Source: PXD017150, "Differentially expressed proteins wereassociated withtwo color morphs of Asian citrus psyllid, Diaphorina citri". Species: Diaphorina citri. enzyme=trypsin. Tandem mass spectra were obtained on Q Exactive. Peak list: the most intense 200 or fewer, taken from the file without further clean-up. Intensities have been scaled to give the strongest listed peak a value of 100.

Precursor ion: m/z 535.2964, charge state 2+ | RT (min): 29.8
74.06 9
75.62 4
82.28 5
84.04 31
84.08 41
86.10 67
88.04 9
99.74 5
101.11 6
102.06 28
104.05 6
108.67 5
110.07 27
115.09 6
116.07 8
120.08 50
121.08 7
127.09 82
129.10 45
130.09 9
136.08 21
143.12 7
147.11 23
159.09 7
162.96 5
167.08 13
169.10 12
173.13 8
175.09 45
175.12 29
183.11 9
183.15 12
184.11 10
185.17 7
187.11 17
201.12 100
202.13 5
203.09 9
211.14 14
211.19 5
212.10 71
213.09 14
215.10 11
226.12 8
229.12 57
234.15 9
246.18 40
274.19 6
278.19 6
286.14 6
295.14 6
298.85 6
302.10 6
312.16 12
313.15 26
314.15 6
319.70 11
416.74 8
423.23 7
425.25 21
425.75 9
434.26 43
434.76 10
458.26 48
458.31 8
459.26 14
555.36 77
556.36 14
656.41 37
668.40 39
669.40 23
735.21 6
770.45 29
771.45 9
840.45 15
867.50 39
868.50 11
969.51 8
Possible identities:
  AMPNTPALVR, 0.99
Modifications: none; Cleavages seen: 7 of 9; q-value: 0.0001; Protein: Pyrroline-5-carboxylate reductase 1, mitochondrial-like isoform X1 (LOC103519402, A0A3Q0JHX8); Protein's organism: Diaphorina citri; Neutral mass: 1068.578 Da
Identified fragments: 175.12 (y1), 274.19 (y2), 458.31 (y4), 555.36 (y5), 278.19 (y5 2+), 656.41 (y6), 770.45 (y7), 867.50 (y8), 434.26 (y8 2+), 203.09 (b2), 319.70 (y6-H2O 2+), 425.25 (y8-H2O 2+), 175.09 (a2), 295.14 (int(PNT-H2O)), 313.15 (int(PNT)), 74.06 (immonium T), 86.10 (immonium L/I), 104.05 (immonium M), 314.15 (int(PNT) isotope), 425.75 (y8-H2O 2+ isotope), 434.76 (y8 2+ isotope), 556.36 (y5 isotope), 771.45 (y7 isotope)